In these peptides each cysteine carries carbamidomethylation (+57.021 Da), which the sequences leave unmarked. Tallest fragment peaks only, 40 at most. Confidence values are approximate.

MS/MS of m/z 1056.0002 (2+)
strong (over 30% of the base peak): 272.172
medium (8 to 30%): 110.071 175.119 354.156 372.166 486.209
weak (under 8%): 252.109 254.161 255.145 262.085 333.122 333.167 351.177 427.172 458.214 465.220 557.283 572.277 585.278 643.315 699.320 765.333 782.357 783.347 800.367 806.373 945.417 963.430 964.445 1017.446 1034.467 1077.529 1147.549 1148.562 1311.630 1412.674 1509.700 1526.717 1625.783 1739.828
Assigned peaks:
mz,ion
175.12,y(1) +R
272.17,y(2) +P
572.28,y(5) +AND
643.32,y(6) +A
806.37,y(7) +Y
964.45,y(9) +GT
1077.53,y(10) +I
1148.56,y(11) +A
1311.63,y(12) +Y
1412.67,y(13) +T
1526.72,y(14) +N
1625.78,y(15) +V
1739.83,y(16) +N
372.17,b(3) +SFH
486.21,b(4) +N
585.28,b(5) +V
699.32,b(6) +N
800.37,b(7) +T
963.43,b(8) +Y
1034.47,b(9) +A
1147.55,b(10) +I
254.16,y(2)-H2O
255.15,y(2)-NH3
1509.70,y(14)-NH3
354.16,b(3)-H2O
782.36,b(7)-H2O
783.35,b(7)-NH3
945.42,b(8)-H2O
1017.45,b(9)-NH3
458.21,a(4)
557.28,a(5)
252.11,internal-HN
351.18,internal-HNV
465.22,internal-HNVN
110.07,imm H
Candidate peptides:
1. SFHNVNTYAIGTYAANDPR: 99%
Modifications: none
Theoretical neutral mass: 2109.9868 Da
Mass error: -0.5 ppm
Matched intensity: 97%
Bonds covered: 13 of 18
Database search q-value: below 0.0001
Order not fixed by the main ion series: S1-H3, G11-T12, A15-D17

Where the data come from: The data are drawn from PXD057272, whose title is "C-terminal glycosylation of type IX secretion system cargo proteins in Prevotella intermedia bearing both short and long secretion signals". Sample: Prevotella intermedia ATCC 25611 = DSM 20706. Recorded for this sample: strain: ATCC 25611; medium: brain-heart infusion and tryptic soy broth with hemin, vitamin K and cysteine; time: 24 h growth. Proteins were digested with trypsin. MS/MS acquired on Orbitrap Fusion Lumos.